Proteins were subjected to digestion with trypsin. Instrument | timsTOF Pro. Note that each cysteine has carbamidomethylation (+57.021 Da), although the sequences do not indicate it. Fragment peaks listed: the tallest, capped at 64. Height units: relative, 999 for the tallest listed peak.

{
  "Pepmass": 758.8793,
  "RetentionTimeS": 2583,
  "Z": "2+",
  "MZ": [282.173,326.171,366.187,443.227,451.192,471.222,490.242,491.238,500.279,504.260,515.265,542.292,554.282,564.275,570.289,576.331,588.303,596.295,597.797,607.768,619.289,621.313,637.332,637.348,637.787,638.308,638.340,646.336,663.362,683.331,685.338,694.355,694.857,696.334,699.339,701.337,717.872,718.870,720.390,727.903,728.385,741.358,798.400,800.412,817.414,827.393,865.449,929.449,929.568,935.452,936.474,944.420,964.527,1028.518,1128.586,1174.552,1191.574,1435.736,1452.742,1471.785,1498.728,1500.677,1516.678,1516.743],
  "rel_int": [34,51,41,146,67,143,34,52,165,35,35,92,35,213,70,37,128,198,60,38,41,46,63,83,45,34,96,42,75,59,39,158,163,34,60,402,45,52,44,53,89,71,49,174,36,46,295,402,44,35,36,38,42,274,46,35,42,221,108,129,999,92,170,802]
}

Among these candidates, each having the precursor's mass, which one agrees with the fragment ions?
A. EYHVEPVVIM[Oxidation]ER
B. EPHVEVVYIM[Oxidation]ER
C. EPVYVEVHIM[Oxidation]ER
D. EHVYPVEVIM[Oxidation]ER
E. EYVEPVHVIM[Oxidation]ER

Which one? C, EPVYVEVHIM[Oxidation]ER. b and y ions that find a matching peak: 4 for A, 3 for B, 11 for C, 4 for D and 5 for E.

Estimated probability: 99%
Matched peaks: b3 (326.171) | y3 (451.192) | b4-H2O (471.222) | y4-CH4SO (500.279) | y4 (564.275) | b5-H2O (570.289) | b5 (588.303) | y9++ (596.295) | y5-H2O (683.331) | y11++ (694.355) | y11++ iso1 (694.857) | b6-H2O (699.339) | y5 (701.337) | b7-H2O (798.400) | y6 (800.412) | y7-CH4SO (865.449) | y7 (929.449) | b8-H2O (935.452) | y8 (1028.518) | y9-NH3 (1174.552) | y9 (1191.574) | prec (1516.743)